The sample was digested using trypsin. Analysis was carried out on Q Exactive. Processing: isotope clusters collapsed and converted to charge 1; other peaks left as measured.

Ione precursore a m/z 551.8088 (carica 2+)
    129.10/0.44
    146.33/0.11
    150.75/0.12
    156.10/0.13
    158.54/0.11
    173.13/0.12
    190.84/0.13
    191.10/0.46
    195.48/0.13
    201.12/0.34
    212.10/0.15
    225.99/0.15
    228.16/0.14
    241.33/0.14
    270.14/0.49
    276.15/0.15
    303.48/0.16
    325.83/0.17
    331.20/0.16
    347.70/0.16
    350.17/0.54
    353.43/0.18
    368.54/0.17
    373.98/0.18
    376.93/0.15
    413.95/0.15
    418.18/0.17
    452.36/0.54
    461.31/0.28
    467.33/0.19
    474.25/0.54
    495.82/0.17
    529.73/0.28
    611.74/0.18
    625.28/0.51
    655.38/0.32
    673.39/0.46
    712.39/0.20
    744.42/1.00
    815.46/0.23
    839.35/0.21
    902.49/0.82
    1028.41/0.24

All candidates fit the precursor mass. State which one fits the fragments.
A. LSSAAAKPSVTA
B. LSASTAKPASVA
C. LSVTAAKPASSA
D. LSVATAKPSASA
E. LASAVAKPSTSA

Option A.

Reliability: 0.99
Ion assignments: 191.10 (y2+), 474.25 (y5+), 673.39 (y7+), 744.42 (y8+), 815.46 (y9+), 902.49 (y10+), 201.12 (b2+), 655.38 (y7-H2O+), 270.14 (b3-H2O+), 173.13 (a2+)